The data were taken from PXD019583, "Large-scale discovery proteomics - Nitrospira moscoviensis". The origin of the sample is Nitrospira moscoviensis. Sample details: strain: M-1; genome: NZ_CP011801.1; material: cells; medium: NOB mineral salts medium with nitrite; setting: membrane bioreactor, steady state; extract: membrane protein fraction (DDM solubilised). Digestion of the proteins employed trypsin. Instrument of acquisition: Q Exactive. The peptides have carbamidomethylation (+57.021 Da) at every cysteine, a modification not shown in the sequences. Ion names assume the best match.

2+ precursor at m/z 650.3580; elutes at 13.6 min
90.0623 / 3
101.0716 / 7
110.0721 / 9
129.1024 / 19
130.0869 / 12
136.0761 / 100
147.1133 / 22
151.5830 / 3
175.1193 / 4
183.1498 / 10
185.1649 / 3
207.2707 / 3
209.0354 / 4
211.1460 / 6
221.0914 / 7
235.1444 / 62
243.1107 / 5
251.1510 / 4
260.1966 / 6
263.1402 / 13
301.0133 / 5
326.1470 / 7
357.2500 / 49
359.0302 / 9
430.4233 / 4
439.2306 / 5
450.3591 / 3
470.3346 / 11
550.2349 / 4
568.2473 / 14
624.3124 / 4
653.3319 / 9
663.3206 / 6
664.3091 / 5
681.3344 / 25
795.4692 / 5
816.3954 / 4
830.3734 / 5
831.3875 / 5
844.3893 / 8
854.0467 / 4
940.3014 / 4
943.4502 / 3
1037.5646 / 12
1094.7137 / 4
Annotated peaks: 147.1133 -> y(1), 260.1966 -> y(2), 357.2500 -> y(3), 470.3346 -> y(4), 795.4692 -> y(7), 1037.5646 -> y(10), 263.1402 -> b(2), 830.3734 -> b(8), 943.4502 -> b(9), 129.1024 -> y(1)-H2O, 130.0869 -> y(1)-NH3, 235.1444 -> a(2), 183.1498 -> int(IP-CO), 211.1460 -> int(IP), 221.0914 -> int(YG), 243.1107 -> int(GGQ), 251.1510 -> int(HI), 326.1470 -> int(STH), 439.2306 -> int(STHI), 101.0716 -> immonium Q, 110.0721 -> immonium H, 136.0761 -> immonium Y
Hits:
* VYGGQSTHIPLK, high, 99%
Modifications: none
Formula: C59H94N16O17
Monoisotopic mass: 1298.6983 Da
Precursor mass error: +2.4 ppm
Matched intensity: 74%
Bonds covered: 6 of 11
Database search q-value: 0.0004